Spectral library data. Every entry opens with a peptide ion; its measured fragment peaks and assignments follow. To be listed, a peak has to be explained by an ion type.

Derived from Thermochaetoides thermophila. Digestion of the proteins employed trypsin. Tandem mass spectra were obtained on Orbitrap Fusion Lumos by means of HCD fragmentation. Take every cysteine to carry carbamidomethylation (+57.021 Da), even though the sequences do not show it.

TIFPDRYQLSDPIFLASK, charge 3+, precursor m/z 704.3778
187.14   100% (a2)
215.14   33% (b2)
234.14   11% (y2)
305.18   9% (y3)
388.24   5% (y7^2+)
418.27   7% (y4)
565.33   14% (y5)
660.31   5% (internal PDRYQ)
769.42   4% (y13^2+)
775.47   25% (y7)
866.95   4% (y15-NH3^2+)
875.46   49% (y15^2+)
949.00   65% (y16^2+)
977.53   6% (y9)
1090.62   10% (y10)
How sure: near certain

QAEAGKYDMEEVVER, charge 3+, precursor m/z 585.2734
182.09   20% (b2-H2O)
183.08   22% (b2-NH3)
186.12   22% (internal GK)
200.10   11% (b2)
201.12   55% (internal EV-CO)
229.12   15% (internal EV)
304.16   32% (y2)
312.12   26% (b3-NH3)
403.23   60% (y3)
420.23   14% (internal AGKY)
423.19   23% (b8-H2O^2+)
502.30   72% (y4)
567.29   19% (b6-H2O)
579.27   100% (p-H2O^3+)
631.34   96% (y5)
677.82   19% (y11^2+)
713.34   22% (y12^2+)
760.38   60% (y6)
768.85   21% (y13-H2O^2+)
777.86   22% (y13^2+)
813.37   13% (y14^2+)
846.36   46% (b8-NH3)
891.42   44% (y7)
977.40   13% (b9-NH3)
1006.45   46% (y8)
1169.51   49% (y9)
How sure: near certain